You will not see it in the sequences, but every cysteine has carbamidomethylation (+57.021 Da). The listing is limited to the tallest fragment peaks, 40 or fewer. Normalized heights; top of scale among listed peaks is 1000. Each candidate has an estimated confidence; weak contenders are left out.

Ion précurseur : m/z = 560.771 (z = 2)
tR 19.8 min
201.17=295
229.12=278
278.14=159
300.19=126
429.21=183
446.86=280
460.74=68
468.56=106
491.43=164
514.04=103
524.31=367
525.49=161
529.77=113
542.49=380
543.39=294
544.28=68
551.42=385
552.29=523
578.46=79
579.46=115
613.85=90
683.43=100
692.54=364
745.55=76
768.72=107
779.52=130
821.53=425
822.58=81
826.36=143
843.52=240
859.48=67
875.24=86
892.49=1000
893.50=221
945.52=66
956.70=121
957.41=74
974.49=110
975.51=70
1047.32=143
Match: DLAENSNVMK
Assignment confidence: 0.99
Elemental formula: C45H77N13O18S
Calculated monoisotopic mass: 1119.5230 Da
Bond coverage: 7 of 9
Observed mass: 1119.527 Da
Stretches of unproven order: D1-L2, N7-V8
Peak annotations: a2 = 201.17, b2 = 229.12, y2 = 278.14, b3 = 300.19, b4 = 429.21, y8^2 = 446.86, y4 = 491.43, parent-H2O^2 = 551.42, y5 = 578.46, y6 = 692.54, y7 = 821.53, y7 iso1 = 822.58, b8-NH3 = 826.36, b8 = 843.52, y8 = 892.49, y8 iso1 = 893.50, b9-NH3 = 957.41, b9 = 974.49, b9 iso1 = 975.51

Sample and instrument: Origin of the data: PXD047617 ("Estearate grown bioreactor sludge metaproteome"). Metaproteomics combined with 16S rRNA gene sequencing was used to identify microorganisms and pathways involved in anaerobic conversion of long-chain fatty acids by bioreactor sludge. Communities incubated with stearate (saturated C18:0) and oleate (unsaturated C18:1) were compared; this dataset holds gel fractions of the stearate-grown sludge. Experimental condition: organism: bioreactor sludge metagenome; material: anaerobic bioreactor sludge; extract: SDS-PAGE gel fraction, trypsin digest; method: nanoLC-MS/MS, LTQ-Orbitrap. Proteolysis was carried out with trypsin. The spectra were recorded with CID fragmentation. Fragments were measured at unit resolution, so match them within 0.5 m/z.